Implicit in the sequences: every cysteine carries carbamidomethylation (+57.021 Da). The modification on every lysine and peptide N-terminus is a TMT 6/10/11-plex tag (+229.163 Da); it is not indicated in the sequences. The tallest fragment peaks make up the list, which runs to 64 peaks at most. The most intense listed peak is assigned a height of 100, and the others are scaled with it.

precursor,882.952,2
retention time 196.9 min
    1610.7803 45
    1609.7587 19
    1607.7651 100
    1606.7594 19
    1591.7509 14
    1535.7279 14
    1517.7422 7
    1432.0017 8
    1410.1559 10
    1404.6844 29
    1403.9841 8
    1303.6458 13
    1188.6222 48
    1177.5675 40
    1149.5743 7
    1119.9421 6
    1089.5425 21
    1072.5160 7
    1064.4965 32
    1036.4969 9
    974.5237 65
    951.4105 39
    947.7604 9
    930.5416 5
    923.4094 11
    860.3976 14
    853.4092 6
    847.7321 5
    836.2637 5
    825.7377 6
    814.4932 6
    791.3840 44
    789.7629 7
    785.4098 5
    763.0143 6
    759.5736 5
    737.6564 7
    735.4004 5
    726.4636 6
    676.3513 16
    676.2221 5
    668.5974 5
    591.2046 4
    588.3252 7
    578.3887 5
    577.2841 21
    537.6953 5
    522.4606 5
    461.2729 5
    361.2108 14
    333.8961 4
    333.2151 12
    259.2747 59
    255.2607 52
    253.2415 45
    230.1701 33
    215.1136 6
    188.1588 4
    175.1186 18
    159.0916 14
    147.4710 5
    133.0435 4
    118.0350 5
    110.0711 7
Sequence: MTDVDCLLWAVGR (99%)
Formula: C74[13C]4H126N19[15N]O22S2
Calculated mass: 1763.8902 Da
Matched intensity: 46%
Bonds covered: 9 of 12
Protein match: Glutathione reductase (MGAL_10B029158, A0A8B6DU33)
Location: 264-276
Measured neutral mass: 1763.889 Da
Explained peaks: y1 = 175.12 | y5 = 588.33 | y7 = 814.49 | y8 = 974.52 | y9 = 1089.54 | y10 = 1188.62 | y11 = 1303.65 | y12 = 1404.68 | b1 = 361.21 | b3 = 577.28 | b4 = 676.35 | b5 = 791.38 | b6 = 951.41 | b7 = 1064.50 | b8 = 1177.57 | y2-NH3 = 215.11 | y9-NH3 = 1072.52 | a1 = 333.22 | a7 = 1036.50 | immonium C(cam) = 133.04 | immonium W = 159.09 | whole tag = 230.17

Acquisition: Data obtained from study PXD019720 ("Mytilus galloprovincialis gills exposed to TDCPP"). The analysed material came from Mytilus galloprovincialis. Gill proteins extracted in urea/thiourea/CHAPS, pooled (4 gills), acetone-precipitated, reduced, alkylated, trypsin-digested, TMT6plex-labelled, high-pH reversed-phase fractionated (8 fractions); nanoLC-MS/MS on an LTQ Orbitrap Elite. Sample details: run type: fraction series; material: gills; mixed conditions: control, solvent control (acetone) and TDCPP 10 µg/L at 7 and 28 days; extract: high pH reversed-phase peptide fraction; fraction: fraction 6. Proteolysis: trypsin. The mass spectrometer used for acquisition was LTQ Orbitrap Elite.